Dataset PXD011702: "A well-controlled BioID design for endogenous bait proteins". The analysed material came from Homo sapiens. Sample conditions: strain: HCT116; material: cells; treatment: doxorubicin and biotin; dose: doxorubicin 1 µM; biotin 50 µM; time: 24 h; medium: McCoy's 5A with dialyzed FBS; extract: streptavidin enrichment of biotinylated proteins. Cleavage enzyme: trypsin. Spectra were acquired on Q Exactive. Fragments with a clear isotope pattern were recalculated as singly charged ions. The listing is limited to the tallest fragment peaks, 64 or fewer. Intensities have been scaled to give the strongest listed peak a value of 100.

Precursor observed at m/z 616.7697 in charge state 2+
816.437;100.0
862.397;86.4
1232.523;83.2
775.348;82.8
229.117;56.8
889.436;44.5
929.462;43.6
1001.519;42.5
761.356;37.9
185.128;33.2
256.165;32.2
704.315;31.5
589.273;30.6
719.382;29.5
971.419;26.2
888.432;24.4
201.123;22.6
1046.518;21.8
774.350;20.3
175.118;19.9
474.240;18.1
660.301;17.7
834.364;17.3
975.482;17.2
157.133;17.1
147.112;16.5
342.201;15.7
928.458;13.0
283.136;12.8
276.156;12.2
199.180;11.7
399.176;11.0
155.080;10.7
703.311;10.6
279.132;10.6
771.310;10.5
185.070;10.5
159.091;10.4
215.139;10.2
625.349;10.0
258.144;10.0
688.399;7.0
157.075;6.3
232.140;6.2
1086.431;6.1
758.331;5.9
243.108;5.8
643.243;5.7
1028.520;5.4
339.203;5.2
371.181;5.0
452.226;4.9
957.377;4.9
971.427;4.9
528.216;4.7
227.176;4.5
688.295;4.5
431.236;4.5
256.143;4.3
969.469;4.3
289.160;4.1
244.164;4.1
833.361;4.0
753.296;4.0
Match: GGFHEDQWEK (0.90)
PTMs: none | Molecular formula: C55H73N15O18 | Calculated mass: 1231.5258 Da | Bond coverage: 7 of 9 | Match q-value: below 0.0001
Matched peaks: 147.112 [y1], 159.091 [W immonium], 258.144 [y2-H2O], 276.156 [y2], 371.181 [a4], 399.176 [b4], 528.216 [b5], 643.243 [b6], 688.295 [y5-NH3], 753.296 [b7-H2O], 771.310 [b7], 834.364 [y6], 957.377 [b8], 971.419 [y7], 1086.431 [b9], 1232.523 [p]